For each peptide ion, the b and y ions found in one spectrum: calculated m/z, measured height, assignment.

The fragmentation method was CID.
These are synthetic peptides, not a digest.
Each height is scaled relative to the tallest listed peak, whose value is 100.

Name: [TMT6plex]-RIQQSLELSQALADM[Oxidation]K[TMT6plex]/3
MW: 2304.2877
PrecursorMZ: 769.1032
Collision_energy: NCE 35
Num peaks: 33
355.191 2 y4²⁺
376.276 12 y1
386.271 2 b1
411.733 5 y5²⁺
447.252 2 y6²⁺
478.298 3 b6²⁺
511.281 2 y7²⁺
523.311 24 y2
542.819 22 b7²⁺
599.361 19 b8²⁺
627.414 3 b3
638.338 34 y3
642.877 15 b9²⁺
706.907 54 b10²⁺
709.375 49 y4
732.402 2 y11²⁺
742.425 100 b11²⁺
798.967 100 b12²⁺
822.459 24 y5
834.486 75 b13²⁺
842.505 3 b5
891.999 27 b14²⁺
893.496 17 y6
955.589 3 b6
965.517 19 b15²⁺
1021.555 5 y7
1084.631 7 b7
1108.587 5 y8
1197.715 5 b8
1221.671 3 y9
1284.747 3 b9
1412.806 3 b10
1483.843 2 b11

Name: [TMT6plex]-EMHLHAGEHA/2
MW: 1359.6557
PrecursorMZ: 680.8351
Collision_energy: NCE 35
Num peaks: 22
227.114 13 y2
356.156 2 y3
359.213 9 b1
367.683 4 y7²⁺
413.178 15 y4
439.231 13 b5²⁺
474.750 10 b6²⁺
484.215 24 y5
490.253 9 b2
503.261 10 b7²⁺
567.782 38 b8²⁺
621.274 23 y6
627.312 47 b3
636.311 100 b9²⁺
734.358 8 y7
740.396 40 b4
871.417 4 y8
877.455 39 b5
948.492 26 b6
1002.457 5 y9
1005.514 8 b7
1134.556 33 b8

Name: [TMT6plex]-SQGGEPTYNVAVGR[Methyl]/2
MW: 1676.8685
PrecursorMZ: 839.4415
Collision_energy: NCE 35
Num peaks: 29
246.156 2 y2
317.202 9 b1
345.224 4 y3
416.262 7 y4
445.261 12 b2
447.246 1 y8²⁺
495.772 2 y9²⁺
502.282 9 b3
515.330 4 y5
559.304 13 b4
560.293 4 y10²⁺
629.373 10 y6
681.344 1 y13²⁺
688.346 100 b5
785.399 3 b6
792.436 12 y7
886.447 9 b7
893.484 3 y8
990.537 85 y9
1049.510 9 b8
1119.579 3 y10
1163.553 11 b9
1176.601 9 y11
1233.622 22 y12
1262.621 10 b10
1333.659 10 b11
1361.681 7 y13
1432.727 7 b12
1489.748 9 b13

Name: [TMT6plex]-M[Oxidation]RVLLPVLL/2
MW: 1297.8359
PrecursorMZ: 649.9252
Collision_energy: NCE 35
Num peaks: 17
245.186 10 y2
373.233 2 b4²⁺
377.206 1 b1
429.775 13 b5²⁺
441.307 21 y4
478.302 18 b6²⁺
527.836 54 b7²⁺
533.307 2 b2
554.391 8 y5
584.378 100 b8²⁺
632.375 8 b3
745.459 7 b4
766.544 2 y7
858.543 34 b5
922.645 2 y8
1054.664 18 b7
1167.749 2 b8